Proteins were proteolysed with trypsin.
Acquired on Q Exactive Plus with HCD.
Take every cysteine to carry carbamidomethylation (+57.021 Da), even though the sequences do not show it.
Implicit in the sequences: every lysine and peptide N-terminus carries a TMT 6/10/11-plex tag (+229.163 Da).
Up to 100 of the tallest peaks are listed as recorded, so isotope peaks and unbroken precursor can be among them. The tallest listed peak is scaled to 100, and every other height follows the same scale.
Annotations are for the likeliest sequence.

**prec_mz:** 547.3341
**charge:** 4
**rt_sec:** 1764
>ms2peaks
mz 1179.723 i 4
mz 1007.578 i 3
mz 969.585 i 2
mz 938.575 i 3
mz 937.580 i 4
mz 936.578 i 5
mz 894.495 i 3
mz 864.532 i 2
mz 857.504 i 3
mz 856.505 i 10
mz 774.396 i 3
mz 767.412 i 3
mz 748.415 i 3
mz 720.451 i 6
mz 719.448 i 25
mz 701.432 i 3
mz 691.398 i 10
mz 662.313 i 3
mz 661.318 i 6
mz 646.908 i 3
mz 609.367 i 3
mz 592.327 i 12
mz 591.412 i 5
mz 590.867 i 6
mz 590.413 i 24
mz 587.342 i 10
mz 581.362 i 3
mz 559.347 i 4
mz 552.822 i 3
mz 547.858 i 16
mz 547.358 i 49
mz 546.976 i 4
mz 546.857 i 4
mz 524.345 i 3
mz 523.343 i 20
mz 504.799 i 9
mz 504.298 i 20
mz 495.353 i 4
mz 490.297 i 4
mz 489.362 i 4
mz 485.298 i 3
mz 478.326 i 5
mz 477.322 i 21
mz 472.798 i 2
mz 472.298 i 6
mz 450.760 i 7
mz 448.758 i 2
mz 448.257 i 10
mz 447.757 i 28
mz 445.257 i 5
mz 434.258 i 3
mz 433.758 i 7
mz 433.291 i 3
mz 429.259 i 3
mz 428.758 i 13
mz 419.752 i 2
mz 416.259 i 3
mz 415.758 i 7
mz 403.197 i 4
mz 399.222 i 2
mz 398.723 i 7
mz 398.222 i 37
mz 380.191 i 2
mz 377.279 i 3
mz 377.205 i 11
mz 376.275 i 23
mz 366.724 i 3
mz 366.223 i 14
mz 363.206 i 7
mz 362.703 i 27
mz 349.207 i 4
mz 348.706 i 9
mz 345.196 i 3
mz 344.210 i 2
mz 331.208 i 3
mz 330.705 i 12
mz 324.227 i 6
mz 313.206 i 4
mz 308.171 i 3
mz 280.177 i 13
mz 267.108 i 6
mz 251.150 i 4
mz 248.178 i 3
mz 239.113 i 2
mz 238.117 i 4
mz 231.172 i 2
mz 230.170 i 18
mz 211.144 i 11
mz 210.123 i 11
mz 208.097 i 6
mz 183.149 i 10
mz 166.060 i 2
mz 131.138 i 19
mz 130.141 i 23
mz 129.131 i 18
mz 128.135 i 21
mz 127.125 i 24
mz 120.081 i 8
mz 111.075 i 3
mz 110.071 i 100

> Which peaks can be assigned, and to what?
110.071	immonium H
111.075	immonium H isotope
127.125	reporter ion
128.135	reporter ion
129.131	reporter ion
130.141	reporter ion
131.138	reporter ion
183.149	int PI-CO
211.144	int PI
230.170	cleaved tag
231.172	cleaved tag isotope
239.113	int HE-CO
251.150	int IH
267.108	int HE
308.171	int HAV
324.227	int IPL
362.703	b4++
363.206	b4++ isotope
376.275	y1
377.205	b1
377.279	y1 isotope
380.191	int LHE
398.222	b5++
398.723	b5++ isotope
399.222	b5++ 2nd isotope
419.752	y5-H2O++
428.758	y5++
429.259	y5++ isotope
447.757	b6++
448.257	b6++ isotope
448.758	b6++ 2nd isotope
477.322	y2
478.326	y2 isotope
485.298	y6++
504.298	b7++
504.799	b7++ isotope
523.343	b3-CH4SO
524.345	b3-CH4SO isotope
552.822	b8++
559.347	a3
581.362	y8-H2O++
587.342	b3
590.413	y3
591.412	y3 isotope
609.367	b9++
646.908	y9++
701.432	y4-H2O
719.448	y4
720.451	y4 isotope
856.505	y5
857.504	y5 isotope
969.585	y6
1007.578	b7
1179.723	y8

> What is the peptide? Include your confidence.
M[Oxidation]PIHAVIPLLHELTK (confidence 0.99)

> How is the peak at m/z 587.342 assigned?
m/z 587.342, ion b3, the first 3 residues (MPI), charge 1+.

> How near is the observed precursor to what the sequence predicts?
m/z (calc) = 547.3338; error = +0.5 ppm.